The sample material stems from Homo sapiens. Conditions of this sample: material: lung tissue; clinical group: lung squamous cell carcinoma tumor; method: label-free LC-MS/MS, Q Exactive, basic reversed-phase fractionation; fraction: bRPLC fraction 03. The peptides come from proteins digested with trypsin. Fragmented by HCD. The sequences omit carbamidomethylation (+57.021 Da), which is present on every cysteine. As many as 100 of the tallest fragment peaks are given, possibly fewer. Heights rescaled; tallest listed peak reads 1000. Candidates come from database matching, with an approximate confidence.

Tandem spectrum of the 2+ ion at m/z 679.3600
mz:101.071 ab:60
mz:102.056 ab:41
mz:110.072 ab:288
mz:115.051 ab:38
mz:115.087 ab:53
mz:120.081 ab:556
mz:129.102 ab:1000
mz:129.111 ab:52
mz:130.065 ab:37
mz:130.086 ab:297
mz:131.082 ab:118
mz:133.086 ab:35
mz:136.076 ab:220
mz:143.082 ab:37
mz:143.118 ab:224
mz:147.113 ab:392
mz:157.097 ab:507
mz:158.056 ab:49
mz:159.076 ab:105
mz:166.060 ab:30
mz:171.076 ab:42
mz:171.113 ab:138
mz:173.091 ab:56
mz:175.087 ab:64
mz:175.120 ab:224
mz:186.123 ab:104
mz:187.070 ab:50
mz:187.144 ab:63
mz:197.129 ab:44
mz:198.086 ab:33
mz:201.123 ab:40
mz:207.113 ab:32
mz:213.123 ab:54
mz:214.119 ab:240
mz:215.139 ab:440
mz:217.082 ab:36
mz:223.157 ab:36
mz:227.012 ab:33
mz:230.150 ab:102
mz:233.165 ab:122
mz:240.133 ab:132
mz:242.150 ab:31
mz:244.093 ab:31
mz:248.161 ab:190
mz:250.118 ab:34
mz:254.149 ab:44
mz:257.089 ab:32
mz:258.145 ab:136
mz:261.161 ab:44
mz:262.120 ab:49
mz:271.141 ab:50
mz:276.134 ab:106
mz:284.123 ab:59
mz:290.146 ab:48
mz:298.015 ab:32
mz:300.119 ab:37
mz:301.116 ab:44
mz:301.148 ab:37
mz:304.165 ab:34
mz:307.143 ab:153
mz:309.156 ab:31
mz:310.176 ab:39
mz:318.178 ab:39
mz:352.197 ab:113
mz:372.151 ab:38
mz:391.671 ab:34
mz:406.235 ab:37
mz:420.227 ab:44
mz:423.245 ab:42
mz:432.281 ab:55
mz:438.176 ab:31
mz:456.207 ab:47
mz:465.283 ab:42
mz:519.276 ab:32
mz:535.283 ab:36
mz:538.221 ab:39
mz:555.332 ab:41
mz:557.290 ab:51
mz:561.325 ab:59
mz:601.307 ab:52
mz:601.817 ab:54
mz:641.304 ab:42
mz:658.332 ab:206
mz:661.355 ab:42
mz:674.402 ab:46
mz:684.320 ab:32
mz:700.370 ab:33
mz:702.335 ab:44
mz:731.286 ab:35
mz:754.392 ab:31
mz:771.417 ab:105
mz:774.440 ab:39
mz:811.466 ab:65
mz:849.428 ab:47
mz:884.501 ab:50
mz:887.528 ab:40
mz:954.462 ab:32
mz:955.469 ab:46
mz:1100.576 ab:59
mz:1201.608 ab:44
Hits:
  [Carbamyl]-LTSELITHICK (0.99)
Formula: C58H100N16O19S
Taxon: Homo sapiens
Peaks accounted for: immonium E (102.056); immonium H (110.072); a(1) (129.102); y(1)-NH3 (130.086); y(1) (147.113); b(1) (157.097); a(2) (230.150); b(2)-H2O (240.133); b(2) (258.145); y(2) (307.143); int ITH (352.197); y(3) (420.227); b(4)-H2O (456.207); int LITH (465.283); y(4) (557.290); y(5)-NH3 (641.304); y(5) (658.332); y(6)-NH3 (754.392); y(6) (771.417); y(7) (884.501); y(9) (1100.576)